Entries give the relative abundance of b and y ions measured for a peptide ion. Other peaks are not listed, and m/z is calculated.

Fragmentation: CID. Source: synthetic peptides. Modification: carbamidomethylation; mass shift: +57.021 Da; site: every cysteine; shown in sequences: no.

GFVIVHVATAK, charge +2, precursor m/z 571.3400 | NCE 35
205.097 16 b(2)
218.150 3 y(2)
245.155 1 y(5)++
304.166 45 b(3)
313.685 5 y(6)++
319.198 9 y(3)
327.192 1 b(6)++
363.219 7 y(7)++
390.235 13 y(4)
412.245 1 b(8)++
417.250 23 b(4)
419.761 34 y(8)++
462.769 1 b(9)++
469.295 59 y(9)++
489.303 20 y(5)
498.287 1 b(10)++
516.318 13 b(5)
542.829 3 y(10)++
626.362 81 y(6)
653.377 12 b(6)
725.430 100 y(7)
752.445 14 b(7)
823.482 14 b(8)
838.515 66 y(8)
924.530 5 b(9)
937.583 14 y(9)
995.567 4 b(10)

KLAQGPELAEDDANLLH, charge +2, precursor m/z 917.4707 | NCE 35
269.161 6 y(2)
313.223 3 b(3)
382.245 6 y(3)
419.245 1 b(8)++
441.282 4 b(4)
496.288 5 y(4)
498.303 4 b(5)
499.233 1 y(9)++
519.285 1 b(10)++
567.325 18 y(5)
595.356 2 b(6)
620.296 1 y(11)++
634.312 3 b(12)++
668.823 6 y(12)++
669.830 3 b(13)++
682.352 21 y(6)
697.333 5 y(13)++
724.399 13 b(7)
726.852 10 b(14)++
761.363 6 y(14)++
783.394 27 b(15)++
796.881 11 y(15)++
797.379 23 y(7)
837.483 22 b(8)
839.936 10 b(16)++
853.423 19 y(16)++
908.520 30 b(9)
926.421 13 y(8)
997.458 33 y(9)
1037.563 14 b(10)
1110.543 16 y(10)
1152.589 29 b(11)
1239.585 3 y(11)
1267.616 34 b(12)
1336.638 25 y(12)
1338.654 10 b(13)
1393.659 40 y(13)
1452.697 13 b(14)
1521.718 3 y(14)
1565.781 39 b(15)
1592.755 5 y(15)
1678.865 100 b(16)
1705.839 1 y(16)

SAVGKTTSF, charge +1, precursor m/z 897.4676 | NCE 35
258.145 1 b(3)
315.166 14 b(4)
354.166 1 y(3)
443.261 42 b(5)
455.214 1 y(4)
544.309 81 b(6)
583.309 20 y(5)
640.330 74 y(6)
645.357 54 b(7)
732.389 100 b(8)
739.398 50 y(7)
810.436 1 y(8)

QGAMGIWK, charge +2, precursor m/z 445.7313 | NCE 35
147.113 8 y(1)
186.087 1 b(2)
257.124 3 b(3)
317.673 5 y(5)++
333.192 70 y(2)
353.191 5 y(6)++
388.165 1 b(4)
503.298 100 y(4)
558.270 1 b(6)
634.338 12 y(5)
705.375 5 y(6)
744.350 3 b(7)
762.397 3 y(7)

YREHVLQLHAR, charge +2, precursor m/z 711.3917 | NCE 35
246.156 9 y(2)
320.172 30 b(2)
343.174 2 b(5)++
369.224 2 y(6)++
383.215 25 y(3)
399.716 2 b(6)++
449.214 26 b(3)
463.746 12 b(7)++
487.288 24 y(8)++
496.299 31 y(4)
520.288 12 b(8)++
551.809 18 y(9)++
586.273 22 b(4)
588.817 53 b(9)++
624.336 94 b(10)++
624.358 94 y(5)
629.860 15 y(10)++
685.342 37 b(5)
737.442 73 y(6)
798.426 23 b(6)
836.510 41 y(7)
926.484 31 b(7)
973.569 98 y(8)
1039.568 55 b(8)
1102.612 100 y(9)
1176.627 21 b(9)
1247.664 64 b(10)

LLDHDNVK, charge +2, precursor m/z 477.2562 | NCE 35
147.113 5 y(1)
227.175 13 b(2)
238.129 1 y(4)++
240.134 1 b(4)++
246.181 3 y(2)
297.648 1 b(5)++
306.659 11 y(5)++
342.202 8 b(3)
354.669 1 b(6)++
360.224 15 y(3)
364.172 50 y(6)++
404.203 1 b(7)++
420.714 46 y(7)++
479.261 1 b(4)
594.288 16 b(5)
612.310 30 y(5)
708.331 5 b(6)
727.337 100 y(6)
807.400 22 b(7)
840.421 7 y(7)